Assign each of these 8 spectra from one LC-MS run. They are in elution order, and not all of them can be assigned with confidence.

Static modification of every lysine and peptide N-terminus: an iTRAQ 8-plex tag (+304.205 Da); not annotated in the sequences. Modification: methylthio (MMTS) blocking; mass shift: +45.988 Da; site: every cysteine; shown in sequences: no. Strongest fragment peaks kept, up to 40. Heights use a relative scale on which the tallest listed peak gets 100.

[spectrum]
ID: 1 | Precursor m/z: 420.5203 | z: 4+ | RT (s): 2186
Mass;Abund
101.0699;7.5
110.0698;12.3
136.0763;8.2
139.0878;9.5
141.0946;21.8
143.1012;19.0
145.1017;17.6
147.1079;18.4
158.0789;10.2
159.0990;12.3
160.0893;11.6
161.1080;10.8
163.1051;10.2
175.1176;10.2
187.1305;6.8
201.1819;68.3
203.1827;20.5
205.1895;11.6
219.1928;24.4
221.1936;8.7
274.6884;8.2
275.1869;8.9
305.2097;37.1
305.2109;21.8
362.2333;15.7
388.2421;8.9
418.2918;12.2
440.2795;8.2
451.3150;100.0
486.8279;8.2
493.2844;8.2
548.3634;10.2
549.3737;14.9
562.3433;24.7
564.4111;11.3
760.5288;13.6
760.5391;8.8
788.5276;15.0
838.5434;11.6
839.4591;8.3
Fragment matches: 101.0699 is Imm-Q | 305.2109 is intact tag | 451.3150 is y1 | 486.8279 is b6++ | 562.3433 is y2-NH3 | 760.5391 is a4 | 788.5276 is b4
Likeliest peptide: RLTLLAQQK - 55%

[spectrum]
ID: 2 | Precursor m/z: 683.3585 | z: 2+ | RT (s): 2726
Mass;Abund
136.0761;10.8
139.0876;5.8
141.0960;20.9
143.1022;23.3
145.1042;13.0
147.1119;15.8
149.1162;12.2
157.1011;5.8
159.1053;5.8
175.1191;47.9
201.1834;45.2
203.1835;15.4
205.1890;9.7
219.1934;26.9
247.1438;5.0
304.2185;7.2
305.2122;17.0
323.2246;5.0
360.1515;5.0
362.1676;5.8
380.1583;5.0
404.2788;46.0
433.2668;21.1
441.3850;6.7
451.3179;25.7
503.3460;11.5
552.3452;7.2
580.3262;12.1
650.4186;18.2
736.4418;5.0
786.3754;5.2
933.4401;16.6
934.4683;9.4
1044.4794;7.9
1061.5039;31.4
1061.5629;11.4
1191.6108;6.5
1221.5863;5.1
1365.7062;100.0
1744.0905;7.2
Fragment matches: 136.0761 is Imm-Y | 175.1191 is y1 | 305.2122 is intact tag | 433.2668 is b1 | 552.3452 is a2 | 786.3754 is y6 | 933.4401 is y7 | 1191.6108 is b7 | 1365.7062 is prec
Likeliest peptide: QFYSVFDR - 90%
From protein: Cathepsin E (CTSE, P14091)

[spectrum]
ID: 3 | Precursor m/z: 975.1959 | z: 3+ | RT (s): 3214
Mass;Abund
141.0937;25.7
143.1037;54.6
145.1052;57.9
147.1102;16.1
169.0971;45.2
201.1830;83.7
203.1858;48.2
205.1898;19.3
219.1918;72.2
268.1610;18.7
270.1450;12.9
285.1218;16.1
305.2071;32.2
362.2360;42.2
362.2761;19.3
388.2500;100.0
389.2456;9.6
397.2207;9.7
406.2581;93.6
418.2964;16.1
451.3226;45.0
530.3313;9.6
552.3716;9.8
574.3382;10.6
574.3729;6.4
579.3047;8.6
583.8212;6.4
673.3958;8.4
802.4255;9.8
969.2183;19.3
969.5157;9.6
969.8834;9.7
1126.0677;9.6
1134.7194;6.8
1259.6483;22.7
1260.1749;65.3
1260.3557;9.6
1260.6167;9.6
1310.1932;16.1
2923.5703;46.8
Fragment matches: 406.2581 is b1 | 451.3226 is y1 | 552.3716 is y2 | 969.5157 is prec-NH3+++ | 1126.0677 is y17++ | 1134.7194 is y7 | 1259.6483 is y20++ | 2923.5703 is prec
Likeliest peptide: TPAVEGLTEAEEEELRAELTK - 90%
From protein: Tumor protein D54 (TPD52L2, O43399)

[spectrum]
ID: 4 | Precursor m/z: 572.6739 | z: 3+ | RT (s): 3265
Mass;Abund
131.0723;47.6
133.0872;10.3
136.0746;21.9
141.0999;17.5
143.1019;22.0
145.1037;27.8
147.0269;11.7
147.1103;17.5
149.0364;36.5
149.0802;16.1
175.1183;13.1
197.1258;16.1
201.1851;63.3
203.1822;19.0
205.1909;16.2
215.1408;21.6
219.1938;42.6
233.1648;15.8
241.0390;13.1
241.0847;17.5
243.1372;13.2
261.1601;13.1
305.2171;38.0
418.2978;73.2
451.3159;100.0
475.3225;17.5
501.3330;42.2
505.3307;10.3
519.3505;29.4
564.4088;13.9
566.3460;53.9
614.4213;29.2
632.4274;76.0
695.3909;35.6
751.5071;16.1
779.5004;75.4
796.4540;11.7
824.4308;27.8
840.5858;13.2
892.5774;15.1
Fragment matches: 215.1408 is int TL | 233.1648 is int LF-CO | 261.1601 is int LF | 418.2978 is b1 | 451.3159 is y1 | 501.3330 is b2-H2O | 519.3505 is b2 | 566.3460 is y2 | 614.4213 is b3-H2O | 632.4274 is b3 | 695.3909 is y3 | 751.5071 is a4 | 779.5004 is b4 | 824.4308 is y4 | 892.5774 is b5
Likeliest peptide: ITLFLEEDK - 99%
From protein: Anillin (ANLN, Q9NQW6)

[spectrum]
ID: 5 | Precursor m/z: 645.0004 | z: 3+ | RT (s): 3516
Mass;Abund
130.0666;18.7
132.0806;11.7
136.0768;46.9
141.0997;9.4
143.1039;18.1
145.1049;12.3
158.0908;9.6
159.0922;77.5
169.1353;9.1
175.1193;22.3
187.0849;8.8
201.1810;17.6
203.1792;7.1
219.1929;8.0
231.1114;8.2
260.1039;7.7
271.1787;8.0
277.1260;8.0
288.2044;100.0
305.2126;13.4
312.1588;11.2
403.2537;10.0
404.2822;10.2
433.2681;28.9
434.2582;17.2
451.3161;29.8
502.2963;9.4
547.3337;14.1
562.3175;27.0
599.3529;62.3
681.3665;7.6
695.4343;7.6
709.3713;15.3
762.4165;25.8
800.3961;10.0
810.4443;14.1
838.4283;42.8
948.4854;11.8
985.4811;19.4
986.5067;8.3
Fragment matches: 136.0768 is Imm-Y | 158.0908 is y1-NH3 | 159.0922 is Imm-W | 175.1193 is y1 | 271.1787 is y2-NH3 | 288.2044 is y2 | 305.2126 is intact tag | 312.1588 is int PVD | 433.2681 is b1 | 502.2963 is y4 | 562.3175 is b2 | 599.3529 is y5 | 709.3713 is b3 | 762.4165 is y6 | 838.4283 is b4 | 948.4854 is y7 | 985.4811 is b5
Likeliest peptide: QEFEFWYPVDLR - 99%
From protein: Leucine--tRNA ligase, cytoplasmic (LARS1, Q9P2J5)

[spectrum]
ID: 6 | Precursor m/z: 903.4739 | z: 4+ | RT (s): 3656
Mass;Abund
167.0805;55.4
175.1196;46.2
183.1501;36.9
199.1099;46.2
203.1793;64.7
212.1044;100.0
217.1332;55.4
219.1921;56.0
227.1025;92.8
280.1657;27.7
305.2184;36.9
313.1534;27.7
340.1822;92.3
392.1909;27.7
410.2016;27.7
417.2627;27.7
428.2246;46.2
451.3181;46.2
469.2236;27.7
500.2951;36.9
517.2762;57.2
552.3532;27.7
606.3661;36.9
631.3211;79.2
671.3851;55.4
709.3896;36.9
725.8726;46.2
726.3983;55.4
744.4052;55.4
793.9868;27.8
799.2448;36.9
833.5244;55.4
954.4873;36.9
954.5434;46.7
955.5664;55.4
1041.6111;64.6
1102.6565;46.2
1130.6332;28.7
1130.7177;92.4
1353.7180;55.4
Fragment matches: 175.1196 is y1 | 212.1044 is int GGP | 313.1534 is int PSQ | 417.2627 is b5++ | 500.2951 is b7-H2O++ | 517.2762 is y5 | 631.3211 is y7 | 726.3983 is y8-H2O | 744.4052 is y8 | 833.5244 is b5 | 954.5434 is y10 | 1353.7180 is y14
Likeliest peptide: RATSLPSIPNPFPELCSPPSQSPILGGPSSAR - 90%
From protein: Growth factor receptor-bound protein 7 (GRB7, Q14451)

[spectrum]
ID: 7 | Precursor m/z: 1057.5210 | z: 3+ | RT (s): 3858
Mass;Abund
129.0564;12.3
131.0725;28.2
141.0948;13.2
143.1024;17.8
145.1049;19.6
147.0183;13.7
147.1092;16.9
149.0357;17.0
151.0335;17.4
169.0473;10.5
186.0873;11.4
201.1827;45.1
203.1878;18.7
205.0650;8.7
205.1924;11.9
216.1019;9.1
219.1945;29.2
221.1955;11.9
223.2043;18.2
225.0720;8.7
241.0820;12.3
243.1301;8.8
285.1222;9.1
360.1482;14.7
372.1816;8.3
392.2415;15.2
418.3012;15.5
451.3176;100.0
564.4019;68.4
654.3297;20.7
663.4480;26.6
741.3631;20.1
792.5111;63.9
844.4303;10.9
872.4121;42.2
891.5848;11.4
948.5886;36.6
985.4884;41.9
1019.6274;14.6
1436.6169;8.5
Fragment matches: 186.0873 is int NA | 392.2415 is b1 | 451.3176 is y1 | 564.4019 is y2 | 654.3297 is b3 | 741.3631 is b4 | 792.5111 is y4 | 872.4121 is b5 | 891.5848 is y5 | 948.5886 is y6 | 985.4884 is b6 | 1019.6274 is y7 | 1436.6169 is b10
Likeliest peptide: SFDSMISTNCTEELENAGVEVLK - 99%
From protein: Glutathione reductase, mitochondrial (GSR, P00390)

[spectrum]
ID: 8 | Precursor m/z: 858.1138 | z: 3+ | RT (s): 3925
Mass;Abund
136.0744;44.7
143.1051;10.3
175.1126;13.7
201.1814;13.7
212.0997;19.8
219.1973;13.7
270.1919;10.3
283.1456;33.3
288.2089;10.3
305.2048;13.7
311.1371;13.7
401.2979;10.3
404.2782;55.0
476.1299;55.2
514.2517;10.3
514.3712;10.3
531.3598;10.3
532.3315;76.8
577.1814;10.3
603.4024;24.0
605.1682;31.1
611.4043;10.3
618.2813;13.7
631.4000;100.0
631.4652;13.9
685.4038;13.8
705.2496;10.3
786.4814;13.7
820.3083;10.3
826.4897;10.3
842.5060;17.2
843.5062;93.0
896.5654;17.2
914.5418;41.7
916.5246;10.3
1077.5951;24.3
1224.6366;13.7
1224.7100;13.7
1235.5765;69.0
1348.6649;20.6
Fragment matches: 136.0744 is Imm-Y | 270.1919 is y2-H2O | 283.1456 is int FY-CO | 311.1371 is int FY | 404.2782 is b1 | 476.1299 is int PNCD | 514.3712 is y4 | 532.3315 is b2 | 603.4024 is a3 | 605.1682 is int PNCDE | 631.4000 is b3 | 786.4814 is y7 | 826.4897 is y8-NH3 | 842.5060 is b5 | 843.5062 is y8 | 914.5418 is y9 | 1077.5951 is y10 | 1235.5765 is b8 | 1348.6649 is b9
Likeliest peptide: VQVPNCDEIFYAGTGNLLLR - 99%
From protein: Coatomer subunit alpha (COPA, P53621)

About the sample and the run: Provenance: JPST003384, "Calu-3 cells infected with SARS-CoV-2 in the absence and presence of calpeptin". Sample from Homo sapiens. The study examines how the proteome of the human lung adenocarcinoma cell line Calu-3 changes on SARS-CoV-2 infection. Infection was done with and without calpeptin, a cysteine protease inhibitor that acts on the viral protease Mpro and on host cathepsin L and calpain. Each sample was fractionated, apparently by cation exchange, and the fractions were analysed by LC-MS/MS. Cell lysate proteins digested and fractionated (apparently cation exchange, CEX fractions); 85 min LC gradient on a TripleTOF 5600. The protease here was trypsin. The mass spectrometer was TripleTOF 5600.